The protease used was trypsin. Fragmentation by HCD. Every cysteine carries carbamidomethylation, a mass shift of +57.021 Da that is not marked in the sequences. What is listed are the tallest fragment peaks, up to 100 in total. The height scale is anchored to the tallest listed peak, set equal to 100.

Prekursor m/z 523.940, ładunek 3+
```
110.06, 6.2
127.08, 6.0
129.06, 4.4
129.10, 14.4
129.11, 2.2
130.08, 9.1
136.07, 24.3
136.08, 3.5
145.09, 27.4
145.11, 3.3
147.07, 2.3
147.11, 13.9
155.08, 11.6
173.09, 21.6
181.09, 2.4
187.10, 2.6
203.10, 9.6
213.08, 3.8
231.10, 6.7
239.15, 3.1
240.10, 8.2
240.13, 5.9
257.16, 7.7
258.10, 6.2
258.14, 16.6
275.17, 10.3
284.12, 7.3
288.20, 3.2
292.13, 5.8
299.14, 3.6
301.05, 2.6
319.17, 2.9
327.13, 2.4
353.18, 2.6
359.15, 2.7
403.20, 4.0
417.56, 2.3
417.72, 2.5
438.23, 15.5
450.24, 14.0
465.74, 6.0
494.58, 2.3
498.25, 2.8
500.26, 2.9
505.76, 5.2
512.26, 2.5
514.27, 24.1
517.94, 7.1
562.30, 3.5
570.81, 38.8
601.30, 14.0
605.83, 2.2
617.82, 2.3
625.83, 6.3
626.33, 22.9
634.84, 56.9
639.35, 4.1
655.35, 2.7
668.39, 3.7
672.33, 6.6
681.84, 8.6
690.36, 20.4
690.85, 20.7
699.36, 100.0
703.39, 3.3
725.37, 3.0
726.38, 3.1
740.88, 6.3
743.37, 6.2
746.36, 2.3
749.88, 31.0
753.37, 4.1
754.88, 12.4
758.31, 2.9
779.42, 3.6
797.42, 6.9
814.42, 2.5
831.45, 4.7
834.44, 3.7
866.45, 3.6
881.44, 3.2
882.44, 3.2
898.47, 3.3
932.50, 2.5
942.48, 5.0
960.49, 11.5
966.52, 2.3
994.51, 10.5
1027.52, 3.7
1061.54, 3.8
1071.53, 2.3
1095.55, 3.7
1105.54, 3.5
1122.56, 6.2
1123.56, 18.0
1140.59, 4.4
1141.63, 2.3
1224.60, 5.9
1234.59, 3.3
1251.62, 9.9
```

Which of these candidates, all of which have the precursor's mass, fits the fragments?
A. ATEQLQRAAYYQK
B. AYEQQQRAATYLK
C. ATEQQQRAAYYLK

(A)

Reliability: secure
Explained peaks:
699.36  y11²⁺
634.84  y10²⁺
570.81  y9²⁺
749.88  y12²⁺
145.09  a2
136.07  imm(Y)
514.27  y8²⁺
626.33  y10-NH3²⁺
173.09  b2
690.85  y11-NH3²⁺
690.36  y11-H2O²⁺
258.14  y2-NH3
438.23  y3
601.30  y4
450.24  y7²⁺
147.11  y1
155.08  b2-H2O
275.17  y2
130.08  y1-NH3
257.16  y2-H2O
284.12  b3-H2O
517.94  parent-H2O³⁺
231.10  int(TE)
672.33  y5
740.88  y12-H2O²⁺
743.37  y6
292.13  int(YQ)
505.76  y8-NH3²⁺
1027.52  y8
562.30  y9-NH3²⁺
898.47  b8
882.44  y7-NH3
500.26  y12³⁺
359.15  int(TEQ)